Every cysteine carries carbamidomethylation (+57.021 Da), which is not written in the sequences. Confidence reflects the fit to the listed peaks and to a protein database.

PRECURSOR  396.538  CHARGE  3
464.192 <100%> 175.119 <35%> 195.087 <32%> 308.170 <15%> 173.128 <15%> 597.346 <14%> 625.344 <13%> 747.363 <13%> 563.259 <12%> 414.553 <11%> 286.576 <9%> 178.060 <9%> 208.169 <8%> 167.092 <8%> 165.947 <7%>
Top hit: IGHLGFVCER
Probability correct: 0.90
Modified residues: only the fixed ones
Monoisotopic mass: 1186.5917 Da
Matched intensity: 76%
Bond coverage: 4 of 9
Neutral mass: 1186.592 Da
Order not shown by the fragments: I1-H3, L4-F6, C8-E9
Peaks accounted for:
167.092,int(GH-CO)
175.119,y1+
195.087,int(GH)
308.170,b3+
464.192,y3+
563.259,y4+
597.346,a6+
625.344,b6+

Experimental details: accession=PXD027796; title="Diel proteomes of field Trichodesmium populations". Digestion protease: trypsin. Instrument = Q Exactive HF.